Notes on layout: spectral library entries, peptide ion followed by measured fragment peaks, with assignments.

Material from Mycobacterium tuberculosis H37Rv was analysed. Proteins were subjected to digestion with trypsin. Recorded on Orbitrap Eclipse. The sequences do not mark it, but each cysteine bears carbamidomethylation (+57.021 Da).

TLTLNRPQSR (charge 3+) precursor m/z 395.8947
[187.1442,1.00] "a2"
[486.2730,0.60] "y8(2+)"
[487.2658,0.33] "y4"
[740.3777,0.22] "y6-NH3"
[175.1192,0.22] "y1"
[432.2566,0.16]
[531.3245,0.15]
[136.0758,0.13]
[169.1336,0.12]
[435.7491,0.11] "y7(2+)"
[215.1390,0.08] "b2"
[379.2072,0.08] "y6(2+)"
[248.0858,0.08]
[464.2608,0.07]
[628.3776,0.07]
[110.0714,0.07]
[468.2915,0.07]
[143.1181,0.07]
[276.0804,0.07]
[314.6938,0.06]
[470.2394,0.06] "y4-NH3"
[491.2656,0.06]
[197.1290,0.05] "b2-H2O"
[142.1232,0.05]
[769.4453,0.05]
[158.0926,0.05] "y1-NH3"
[533.8086,0.05] "y9-H2O(2+)"
[697.3699,0.05]
[477.7626,0.05] "y8-NH3(2+)"
[533.2903,0.05]
[503.2603,0.05]
[221.9612,0.05]
[853.4659,0.05] "y7-NH3"
[472.2151,0.05]
[485.2823,0.04] "int(TLNR)"
[688.2906,0.04]
[427.2393,0.04] "y7-NH3(2+)"
[370.6961,0.04] "y6-NH3(2+)"
[129.1022,0.04]
[626.3378,0.04] "y5-NH3"
[723.3543,0.04]
[185.1649,0.04]
[254.1251,0.04]
[571.2854,0.04]
[815.4384,0.03]
[469.2421,0.03]
[256.0497,0.03]
[120.0810,0.03]
[201.1231,0.03]
[542.8155,0.03] "y9(2+)"
[226.1194,0.03] "int(PQ)"
[477.2700,0.03] "y8-H2O(2+)"
[543.3093,0.03] "b5"
[262.1519,0.03] "y2"
[115.0869,0.03]
[181.6652,0.03]
[308.1826,0.03]
[472.2841,0.03]
[469.3085,0.02]
[256.1297,0.02]
[255.1455,0.02]
[715.3854,0.02]
[229.1299,0.02]
[389.1651,0.02]
Chance of being right: 99%

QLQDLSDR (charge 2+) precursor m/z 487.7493
[733.3485,1.00] "y6"
[605.2904,0.93] "y5"
[478.7440,0.81] "p-H2O(2+)"
[490.2624,0.70] "y4"
[197.1277,0.67]
[175.1182,0.64] "y1"
[377.1776,0.63] "y3"
[196.1437,0.49]
[716.3221,0.44] "y6-NH3"
[747.3289,0.38]
[214.1543,0.37] "a2"
[224.1388,0.29] "b2-H2O"
[199.1799,0.23]
[358.1720,0.23] "y6-H2O(2+)"
[225.1228,0.19] "b2-NH3"
[530.2570,0.19]
[618.3215,0.18]
[353.1819,0.17] "b3-NH3"
[846.4343,0.17] "y7"
[744.3844,0.17]
[203.1018,0.16]
[467.2260,0.15] "b4-H2O"
[468.2101,0.15] "b4-NH3"
[715.3378,0.15] "y6-H2O"
[746.3281,0.14]
[242.1484,0.13] "b2"
[157.1328,0.12]
[231.0967,0.12]
[244.0923,0.12] "int(QD)"
[290.1458,0.12] "y2"
[304.1610,0.11]
[547.2781,0.10]
[352.1986,0.10] "b3-H2O"
[692.3255,0.10]
[805.4049,0.09]
[432.2574,0.09]
[129.1015,0.09]
[772.3962,0.09]
[129.0651,0.08]
[631.3124,0.08]
[158.0914,0.08] "y1-NH3"
[360.1519,0.08] "y3-NH3"
[719.3686,0.08]
[591.2758,0.07]
[876.4332,0.07]
[273.1193,0.07] "y2-NH3"
[227.1745,0.07]
[187.1433,0.06]
[698.3183,0.06]
[181.6544,0.06]
[743.3331,0.06]
[127.0858,0.06]
[432.1976,0.06]
[782.3699,0.05] "b7-H2O"
[676.2869,0.05]
[169.1324,0.05]
[215.1376,0.05]
[141.0653,0.05]
[546.2474,0.05]
[147.1125,0.05]
[143.1175,0.05]
[470.2281,0.05]
[201.1227,0.05] "int(LS)"
[473.2353,0.05] "y4-NH3"
Chance of being right: 99%

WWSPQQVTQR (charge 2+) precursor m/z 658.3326
[943.4937,1.00] "y8"
[133.0645,0.94]
[856.4622,0.65] "y7"
[175.1190,0.61] "y1"
[960.4890,0.44]
[187.0718,0.36]
[120.0808,0.35]
[181.6561,0.32]
[828.8910,0.28]
[892.3047,0.26]
[214.0977,0.25]
[660.3549,0.25]
[345.1739,0.25] "a2"
[993.3785,0.24]
[136.0758,0.23]
[159.0915,0.23] "imm. W"
[1113.6459,0.22]
[166.0862,0.22]
[201.1232,0.22]
[889.4616,0.22]
[130.0653,0.21]
[272.1732,0.21]
[828.3954,0.20]
[777.8668,0.19]
[304.1627,0.19]
[384.1531,0.19]
[158.0926,0.18] "y1-NH3"
[141.0663,0.18]
[159.0768,0.17]
[240.1347,0.17]
[721.3273,0.17]
[631.3578,0.17] "y5"
[761.3896,0.17]
[987.4727,0.16]
[759.4089,0.16] "y6"
[110.0711,0.16]
[626.3691,0.16]
[1057.3719,0.15]
[281.1133,0.15]
[1028.6223,0.14]
[1130.5955,0.14]
[893.2956,0.14]
[594.3387,0.14]
[428.7362,0.14] "y7(2+)"
[303.1812,0.14] "y2"
[988.5042,0.14]
[350.1381,0.14]
[994.3951,0.14]
[646.6451,0.13]
[127.0866,0.13]
[258.1086,0.13]
[641.3344,0.13]
[311.1682,0.13]
[673.4495,0.13]
[404.2292,0.12] "y3"
[155.0824,0.12]
[169.1332,0.12]
[640.3177,0.12]
[356.1389,0.12]
[768.3387,0.12]
[187.1074,0.12]
[909.9189,0.12]
[373.1676,0.12] "b2"
[233.1285,0.12]
Chance of being right: 99%

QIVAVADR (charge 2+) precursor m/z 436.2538
[662.3304,1.00]
[380.1952,0.98]
[759.3837,0.36]
[175.1185,0.28] "y1"
[630.3585,0.28] "y6"
[364.1655,0.27]
[173.1281,0.27]
[605.3082,0.24]
[531.2889,0.22] "y5"
[660.3333,0.20]
[196.1442,0.20]
[129.1018,0.16]
[403.2049,0.14]
[214.1543,0.11] "a2"
[477.2510,0.10]
[155.0811,0.10]
[361.1843,0.10] "y3"
[460.2513,0.10] "y4"
[346.1848,0.09]
[204.1340,0.09]
[147.1124,0.08]
[524.2299,0.08]
[297.1852,0.08]
[408.2534,0.08]
[185.1650,0.08]
[183.1492,0.08]
[197.1280,0.08]
[224.1396,0.08] "b2-H2O"
[110.0709,0.07]
[296.1847,0.07]
[490.2407,0.07]
[289.1620,0.06]
[181.6657,0.06]
[127.0861,0.06]
[201.1228,0.06]
[210.0252,0.06]
[158.0920,0.06] "y1-NH3"
[226.1187,0.06]
[548.2868,0.06]
[283.1414,0.06]
[130.0858,0.06]
[136.0752,0.05]
[439.2122,0.05]
[271.1771,0.05]
[396.2247,0.05]
[129.0653,0.05]
[427.2505,0.05] "p-H2O(2+)"
[325.1863,0.05]
[226.1551,0.05]
[346.1157,0.05]
[344.1579,0.05] "y3-NH3"
[143.1179,0.04]
[547.2484,0.04]
[210.0867,0.04]
[368.2307,0.04]
[120.0812,0.04]
[242.1493,0.04] "b2"
[141.0653,0.04]
[674.3826,0.04]
[324.1942,0.04] "b3-NH3"
[255.1442,0.04]
[303.1780,0.04]
[528.2582,0.04]
[264.1341,0.04]
Chance of being right: 99%